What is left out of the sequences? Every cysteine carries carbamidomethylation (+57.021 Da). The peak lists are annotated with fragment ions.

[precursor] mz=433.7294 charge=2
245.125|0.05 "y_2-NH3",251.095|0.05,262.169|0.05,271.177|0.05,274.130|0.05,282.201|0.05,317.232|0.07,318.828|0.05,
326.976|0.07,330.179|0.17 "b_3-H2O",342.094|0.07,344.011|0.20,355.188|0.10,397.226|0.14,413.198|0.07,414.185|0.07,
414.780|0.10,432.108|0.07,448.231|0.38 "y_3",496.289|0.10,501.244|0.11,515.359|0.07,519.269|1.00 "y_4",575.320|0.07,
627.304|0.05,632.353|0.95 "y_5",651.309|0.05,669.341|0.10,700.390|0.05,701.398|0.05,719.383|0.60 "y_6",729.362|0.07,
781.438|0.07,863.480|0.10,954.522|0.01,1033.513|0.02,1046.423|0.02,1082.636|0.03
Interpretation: FSIAWSR
Confidence: likely
Runners-up: FSLAWSR (unlikely)
The I/L forms fit the peaks equally well.
Neutral mass: 865.444 Da

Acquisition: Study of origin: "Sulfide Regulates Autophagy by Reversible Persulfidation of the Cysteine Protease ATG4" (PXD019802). Taxon: Arabidopsis thaliana. Digestion was done with trypsin. Recorded on TripleTOF 5600.